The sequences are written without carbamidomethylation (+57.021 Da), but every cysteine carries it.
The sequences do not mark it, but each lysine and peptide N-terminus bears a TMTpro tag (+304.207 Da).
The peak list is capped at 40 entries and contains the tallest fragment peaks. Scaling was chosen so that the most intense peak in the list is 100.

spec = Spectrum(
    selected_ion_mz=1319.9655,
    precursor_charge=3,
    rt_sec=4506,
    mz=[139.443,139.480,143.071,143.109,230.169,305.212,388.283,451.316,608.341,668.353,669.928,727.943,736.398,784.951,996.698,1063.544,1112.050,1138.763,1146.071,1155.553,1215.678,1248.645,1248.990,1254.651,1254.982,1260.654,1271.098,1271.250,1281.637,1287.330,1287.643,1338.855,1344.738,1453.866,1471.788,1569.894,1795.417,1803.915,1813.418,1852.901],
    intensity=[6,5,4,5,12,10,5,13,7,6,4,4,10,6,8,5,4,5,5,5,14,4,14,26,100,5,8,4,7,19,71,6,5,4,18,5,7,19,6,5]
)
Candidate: FTDKDQQPS[+79.9663]GS[+79.9663]EGEDDDAEAALKK
Assignment confidence: 0.90
Elemental formula: C138[13C]28H267N33[15N]8O64P2
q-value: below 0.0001
Observed mass: 3956.875 Da
Stretches of unproven order: F1-D3, K4-D5, P8-D15, A18-E19, L22-K23
Peak annotations: y1 451.316; y3 996.698; y5 1138.763; y7 1338.855; y7++ 669.928; y8 1453.866; y9++ 784.951; b3 668.353; b5 1215.678; b5++ 608.341; b7 1471.788; b7++ 736.398; tag ion 305.212

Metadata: Organisms in this study: Homo sapiens and Bos taurus. Conditions of this sample: strain: Expi293; material: cell line tryptic peptides; treatment: pooled quench conditions; extract: phosphopeptide enriched (Zr IMAC); pooled channels: Tris, hydroxylamine, methylamine quench. Digest: trypsin. Note that the data were acquired on Orbitrap Ascend with HCD fragmentation.